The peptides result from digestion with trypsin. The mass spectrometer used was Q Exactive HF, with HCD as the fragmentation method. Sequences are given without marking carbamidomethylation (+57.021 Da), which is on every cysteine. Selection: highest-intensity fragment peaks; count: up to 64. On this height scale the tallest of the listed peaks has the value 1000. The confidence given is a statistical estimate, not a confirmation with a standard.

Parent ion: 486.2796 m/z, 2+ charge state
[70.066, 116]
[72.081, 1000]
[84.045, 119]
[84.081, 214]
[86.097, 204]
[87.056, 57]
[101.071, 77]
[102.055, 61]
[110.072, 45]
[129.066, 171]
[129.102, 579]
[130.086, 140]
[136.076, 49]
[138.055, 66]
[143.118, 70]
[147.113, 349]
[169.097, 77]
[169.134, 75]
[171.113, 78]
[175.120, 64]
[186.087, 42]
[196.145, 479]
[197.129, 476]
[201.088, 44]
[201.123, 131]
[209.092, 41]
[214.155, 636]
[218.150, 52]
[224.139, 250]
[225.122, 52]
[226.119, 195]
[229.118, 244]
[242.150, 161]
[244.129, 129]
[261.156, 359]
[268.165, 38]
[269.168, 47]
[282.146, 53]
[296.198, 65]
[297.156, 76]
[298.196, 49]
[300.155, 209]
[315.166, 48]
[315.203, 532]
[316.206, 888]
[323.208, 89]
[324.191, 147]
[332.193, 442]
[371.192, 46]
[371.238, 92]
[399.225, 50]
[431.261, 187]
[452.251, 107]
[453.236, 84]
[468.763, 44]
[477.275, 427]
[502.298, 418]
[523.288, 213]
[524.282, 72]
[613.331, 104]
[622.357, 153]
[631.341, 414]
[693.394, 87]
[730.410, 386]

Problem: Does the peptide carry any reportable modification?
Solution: Negative.

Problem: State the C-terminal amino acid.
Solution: Lysine, symbol K.

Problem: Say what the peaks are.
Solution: y1 at 147.113; y2 at 261.156; y3 at 332.193; y4 at 431.261; y5 at 502.298; y6 at 631.341; y7 at 730.410; b2 at 242.150; y1-H2O at 129.102; y1-NH3 at 130.086; y2-NH3 at 244.129; y3-NH3 at 315.166; y6-H2O at 613.331; b2-H2O at 224.139; b2-NH3 at 225.122; b3-H2O at 323.208; b3-NH3 at 324.191; b4-H2O at 452.251; b4-NH3 at 453.236; b5-H2O at 523.288; b6-H2O at 622.357; b7-H2O at 693.394; a1 at 101.071; a2 at 214.155; parent-H2O(2+) at 477.275; int AV-CO at 143.118; int AV at 171.113; int AN at 186.087; int EA at 201.088; int VE-CO at 201.123; int VE at 229.118; int VEA-H2O at 282.146; int VEA at 300.155; int EAVA at 371.192; int VEAV at 399.225; imm. V at 72.081; imm. E-H2O at 84.045; imm. K-NH3 at 84.081; imm. L/I at 86.097; imm. N at 87.056; imm. E at 102.055

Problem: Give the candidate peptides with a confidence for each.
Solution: QIVEAVANK (99%)

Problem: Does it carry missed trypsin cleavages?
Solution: Zero missed sites.

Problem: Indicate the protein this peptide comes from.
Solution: Putative cytidylate kinase (PBR_2568, D8DYS3), residues 38 to 46.

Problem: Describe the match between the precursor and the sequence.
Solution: The m/z calculates to 486.2796, so the error is -0.1 ppm.

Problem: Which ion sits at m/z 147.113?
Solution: For m/z 147.113, the assignment is y1: the last residue (K), charge 1+.